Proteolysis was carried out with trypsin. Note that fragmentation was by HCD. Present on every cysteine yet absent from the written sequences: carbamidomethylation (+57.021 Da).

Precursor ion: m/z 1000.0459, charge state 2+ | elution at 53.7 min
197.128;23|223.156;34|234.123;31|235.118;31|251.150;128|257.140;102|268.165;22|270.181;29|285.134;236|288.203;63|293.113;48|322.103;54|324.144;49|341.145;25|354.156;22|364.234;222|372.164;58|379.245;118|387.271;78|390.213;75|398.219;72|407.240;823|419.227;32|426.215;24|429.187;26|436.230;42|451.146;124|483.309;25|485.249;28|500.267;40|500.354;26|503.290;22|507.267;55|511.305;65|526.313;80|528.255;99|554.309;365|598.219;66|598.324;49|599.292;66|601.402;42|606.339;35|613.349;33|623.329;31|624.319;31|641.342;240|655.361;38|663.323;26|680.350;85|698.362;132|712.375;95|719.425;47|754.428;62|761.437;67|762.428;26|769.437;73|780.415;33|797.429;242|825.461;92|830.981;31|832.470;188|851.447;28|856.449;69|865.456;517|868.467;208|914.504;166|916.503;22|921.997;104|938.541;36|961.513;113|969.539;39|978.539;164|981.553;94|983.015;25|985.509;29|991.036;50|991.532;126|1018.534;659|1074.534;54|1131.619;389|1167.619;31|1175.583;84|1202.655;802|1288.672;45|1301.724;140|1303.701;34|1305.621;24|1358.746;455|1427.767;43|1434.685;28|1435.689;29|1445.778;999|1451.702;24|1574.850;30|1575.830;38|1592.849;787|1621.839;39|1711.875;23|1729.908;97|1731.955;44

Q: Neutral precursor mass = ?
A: Subtract 1.00728 from the m/z and multiply the result by 2: 1998.077 Da.

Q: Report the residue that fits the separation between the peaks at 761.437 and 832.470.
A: Between the peaks lies a gap of 71.033, matching alanine (A), for which the residue mass is 71.037.

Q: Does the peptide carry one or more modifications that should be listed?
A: Yes, the peptide carries carbamylation on the N-terminus.

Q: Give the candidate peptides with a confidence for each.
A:
#1 [+43.0058]-LIHFSGVALGEACTIVLR (99%)

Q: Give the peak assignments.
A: 1445.778 -> y14 | 407.240 -> b3 | 1202.655 -> y11 | 1592.849 -> y15 | 1018.534 -> y9 | 865.456 -> y16++ | 1358.746 -> y13 | 1131.619 -> y10 | 554.309 -> b4 | 797.429 -> b7 | 641.342 -> b5 | 285.134 -> int(HF) | 868.467 -> b8 | 832.470 -> y7 | 1301.724 -> y12 | 698.362 -> b6 | 251.150 -> int(IH) | 991.532 -> parent-NH3++ | 379.245 -> a3 | 961.513 -> y8 | 921.997 -> y17++ | 257.140 -> int(HF-CO) | 1729.908 -> y16 | 981.553 -> b9 | 680.350 -> b6-H2O | 526.313 -> a4 | 387.271 -> y3 | 769.437 -> a7 | 398.219 -> int(IHF) | 856.449 -> b16++ | 761.437 -> y6 | 288.203 -> y2 | 372.164 -> int(HFS) | 991.036 -> parent-H2O++ | 1427.767 -> y14-H2O | 601.402 -> y5 | 1575.830 -> y15-NH3 | 223.156 -> int(IH-CO) | 613.349 -> a5 | 1167.619 -> b11 | 623.329 -> b5-H2O | 270.181 -> b2 | 485.249 -> int(IHFS) | 500.354 -> y4 | 429.187 -> int(HFSG) | 1711.875 -> b16 | 354.156 -> int(HFS-H2O)

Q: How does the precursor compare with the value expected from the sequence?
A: Referenced to the computed m/z of 1000.0433, the error is +2.6 ppm.